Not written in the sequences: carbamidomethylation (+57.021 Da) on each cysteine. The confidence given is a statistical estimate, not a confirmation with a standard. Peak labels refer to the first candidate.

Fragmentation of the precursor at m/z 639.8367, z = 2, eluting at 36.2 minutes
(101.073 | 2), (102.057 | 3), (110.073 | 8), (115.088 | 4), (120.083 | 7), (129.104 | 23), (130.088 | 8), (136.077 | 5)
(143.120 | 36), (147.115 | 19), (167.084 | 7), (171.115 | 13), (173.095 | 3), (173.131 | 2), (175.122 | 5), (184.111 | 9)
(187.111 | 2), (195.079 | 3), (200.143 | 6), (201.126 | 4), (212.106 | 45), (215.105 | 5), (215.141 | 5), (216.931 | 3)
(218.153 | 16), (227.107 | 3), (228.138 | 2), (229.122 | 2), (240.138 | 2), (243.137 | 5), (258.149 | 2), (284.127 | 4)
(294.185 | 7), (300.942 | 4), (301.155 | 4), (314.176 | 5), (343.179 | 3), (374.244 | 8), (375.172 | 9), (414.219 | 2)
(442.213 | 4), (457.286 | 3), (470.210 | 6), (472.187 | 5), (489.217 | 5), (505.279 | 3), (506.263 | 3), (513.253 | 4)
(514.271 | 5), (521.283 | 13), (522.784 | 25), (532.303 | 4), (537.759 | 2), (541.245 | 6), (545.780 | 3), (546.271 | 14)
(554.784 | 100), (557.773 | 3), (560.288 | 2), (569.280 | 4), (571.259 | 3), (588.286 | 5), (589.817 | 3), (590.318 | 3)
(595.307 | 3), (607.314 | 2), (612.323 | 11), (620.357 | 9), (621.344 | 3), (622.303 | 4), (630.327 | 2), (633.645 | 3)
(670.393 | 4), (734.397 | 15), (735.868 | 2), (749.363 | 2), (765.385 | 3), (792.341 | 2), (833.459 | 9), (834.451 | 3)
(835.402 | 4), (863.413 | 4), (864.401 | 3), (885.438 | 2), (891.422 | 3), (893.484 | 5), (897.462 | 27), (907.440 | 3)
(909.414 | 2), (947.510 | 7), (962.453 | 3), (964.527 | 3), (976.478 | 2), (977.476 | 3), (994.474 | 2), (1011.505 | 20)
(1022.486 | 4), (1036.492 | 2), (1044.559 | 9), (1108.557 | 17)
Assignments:
- y1, 147.115
- y2, 218.153
- y4, 374.244
- y5, 521.283
- y6, 620.357
- y7, 734.397
- y8, 897.462
- y9, 1011.505
- y10, 1108.557
- y10^2+, 554.784
- b2, 171.115
- b9, 962.453
- y1-H2O, 129.104
- y1-NH3, 130.088
- y2-H2O, 200.143
- y2-NH3, 201.126
- y5-CH4SO, 457.286
- y7-CH4SO, 670.393
- y8-CH4SO, 833.459
- y9-CH4SO, 947.510
- y9-NH3, 994.474
- y10-CH4SO, 1044.559
- y10-CH4SO^2+, 522.784
- y10-NH3^2+, 546.271
- a2, 143.120
- int(PN-CO), 184.111
- int(PN), 212.106
- int(GVA), 228.138
- int(PNY), 375.172
- int(PNYN), 489.217
- int(PNYNV), 588.286
- Y immonium, 136.077
Candidate: AVPNYNVM(ox)GVAK
Probability correct: 0.99
Other contenders: none close
Mods: oxidation on M8
Error: +11.8 ppm
Bonds covered: 10 of 11
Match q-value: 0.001
Observed mass: 1277.659 Da
Residues the ladder does not order: A1-V2

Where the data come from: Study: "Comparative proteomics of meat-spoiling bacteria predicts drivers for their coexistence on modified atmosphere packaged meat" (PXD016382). Digest: trypsin. Run on Q Exactive HF-X, fragmented with HCD.